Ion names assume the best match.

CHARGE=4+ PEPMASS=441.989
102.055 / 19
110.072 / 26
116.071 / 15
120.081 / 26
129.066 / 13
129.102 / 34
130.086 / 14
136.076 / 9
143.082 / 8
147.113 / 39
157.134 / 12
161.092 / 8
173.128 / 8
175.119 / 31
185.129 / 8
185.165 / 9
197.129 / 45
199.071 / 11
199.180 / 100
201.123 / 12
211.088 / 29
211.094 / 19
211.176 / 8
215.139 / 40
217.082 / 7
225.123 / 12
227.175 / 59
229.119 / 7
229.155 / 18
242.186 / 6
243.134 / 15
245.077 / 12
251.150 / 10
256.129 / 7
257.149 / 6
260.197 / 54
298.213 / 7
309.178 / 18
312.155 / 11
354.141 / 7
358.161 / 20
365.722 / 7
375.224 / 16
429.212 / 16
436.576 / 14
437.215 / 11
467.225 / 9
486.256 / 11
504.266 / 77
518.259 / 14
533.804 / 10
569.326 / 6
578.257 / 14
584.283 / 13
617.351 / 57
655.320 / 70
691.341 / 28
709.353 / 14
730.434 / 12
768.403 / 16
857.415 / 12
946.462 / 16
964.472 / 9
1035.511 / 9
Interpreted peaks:
- 102.055: a1
- 110.072: imm H
- 129.102: y1-H2O
- 130.086: y1-NH3
- 143.082: int. AA
- 147.113: y1
- 157.134: int. AL-CO
- 173.128: int. IS-CO
- 185.129: int. AL
- 199.071: int. SE-H2O
- 199.180: int. LI-CO
- 201.123: int. IS
- 215.139: a2
- 217.082: int. SE
- 225.123: b2-H2O
- 227.175: int. LI
- 229.119: int. DI
- 242.186: y2-H2O
- 243.134: b2
- 245.077: int. ED
- 251.150: int. HI
- 256.129: int. PSA
- 260.197: y2
- 298.213: int. ALI
- 309.178: y5(2+)
- 312.155: b3-H2O
- 354.141: int. SEH
- 358.161: int. IED
- 365.722: y6(2+)
- 375.224: y3
- 467.225: int. ISEH
- 486.256: y4-H2O
- 504.266: y4
- 518.259: b10(2+)
- 578.257: b5-H2O
- 617.351: y5
- 691.341: b6-H2O
- 709.353: b6
- 730.434: y6
- 946.462: b9-H2O
- 964.472: b9
- 1035.511: b10
Peptide call: EISEHIPSAALIEDIK (99%)
Modifications: none; Elemental formula: C78H129N19O27; Calculated monoisotopic mass: 1763.9305 Da; Bonds covered: 9 of 15; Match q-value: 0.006; Protein's organism: Bacillus subtilis

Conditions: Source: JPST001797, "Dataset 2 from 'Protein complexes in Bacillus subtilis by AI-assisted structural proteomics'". The sample was taken from Bacillus subtilis subsp. subtilis str. 168. Experimental condition: strain: 168; material: cell debris (insoluble fraction); treatment: in-cell crosslinking with DSSO; fraction: SCX 6. Peptides were produced with trypsin as the protease. Measured on Q Exactive HF.